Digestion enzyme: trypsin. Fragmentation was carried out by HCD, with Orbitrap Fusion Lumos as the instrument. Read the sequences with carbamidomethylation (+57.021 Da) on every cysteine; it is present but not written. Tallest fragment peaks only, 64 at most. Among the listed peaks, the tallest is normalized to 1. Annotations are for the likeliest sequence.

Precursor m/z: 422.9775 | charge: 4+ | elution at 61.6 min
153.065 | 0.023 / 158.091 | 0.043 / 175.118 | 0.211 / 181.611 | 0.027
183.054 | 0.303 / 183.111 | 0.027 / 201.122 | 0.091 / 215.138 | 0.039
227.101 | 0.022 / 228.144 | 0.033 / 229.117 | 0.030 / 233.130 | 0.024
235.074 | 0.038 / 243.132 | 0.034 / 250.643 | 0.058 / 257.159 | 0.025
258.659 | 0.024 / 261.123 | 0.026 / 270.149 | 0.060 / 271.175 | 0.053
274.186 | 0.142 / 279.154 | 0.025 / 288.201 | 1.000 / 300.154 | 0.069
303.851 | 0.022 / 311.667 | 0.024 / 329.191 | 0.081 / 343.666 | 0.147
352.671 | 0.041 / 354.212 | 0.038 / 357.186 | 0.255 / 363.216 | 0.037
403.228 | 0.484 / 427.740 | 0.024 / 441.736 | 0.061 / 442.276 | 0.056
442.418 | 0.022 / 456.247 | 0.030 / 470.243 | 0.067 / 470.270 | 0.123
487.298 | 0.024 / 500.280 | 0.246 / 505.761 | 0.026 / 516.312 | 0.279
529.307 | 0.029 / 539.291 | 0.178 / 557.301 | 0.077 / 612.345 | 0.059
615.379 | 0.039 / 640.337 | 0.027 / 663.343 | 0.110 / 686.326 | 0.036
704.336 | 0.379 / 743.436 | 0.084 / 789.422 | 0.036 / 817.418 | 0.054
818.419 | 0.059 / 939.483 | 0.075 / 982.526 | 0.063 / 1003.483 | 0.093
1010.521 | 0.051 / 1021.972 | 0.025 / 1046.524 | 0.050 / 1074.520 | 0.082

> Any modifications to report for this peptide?
Yes, namely oxidation on M6.

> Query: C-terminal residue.
Arginine, symbol R.

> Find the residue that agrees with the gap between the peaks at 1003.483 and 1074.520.
The match is alanine (A): gap 71.037, residue mass 71.037.

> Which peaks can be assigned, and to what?
158.091 (y1-NH3); 175.118 (y1); 183.111 (int. IS-H2O); 201.122 (int. IS); 215.138 (int. EI-CO); 228.144 (b2); 229.117 (int. LD); 233.130 (int. M[+15.9949]L-CO); 235.074 (int. SM[+15.9949]); 243.132 (int. EI); 258.659 (y4^2); 261.123 (int. M[+15.9949]L); 270.149 (b5-H2O^2); 271.175 (y2-NH3); 279.154 (b5^2); 288.201 (y2); 300.154 (int. LEG); 329.191 (a3); 343.666 (b6-H2O^2); 352.671 (b6^2); 357.186 (b3); 363.216 (y7-H2O^2); 403.228 (y3); 427.740 (y8-H2O^2); 442.276 (a4); 470.270 (b4); 516.312 (y4); 529.307 (a5); 539.291 (b5-H2O); 557.301 (b5); 615.379 (y5); 640.337 (b6-CH4SO); 686.326 (b6-H2O); 704.336 (b6); 743.436 (y7); 789.422 (a7); 817.418 (b7); 939.483 (b9-CH4SO); 1003.483 (b9); 1010.521 (b10-CH4SO); 1046.524 (a10); 1074.520 (b10)

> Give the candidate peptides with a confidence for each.
RAEISM[+15.9949]LEGAVLDIR (confidence 99%)

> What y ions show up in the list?
y1, y2, y3, y4, y5 and y7.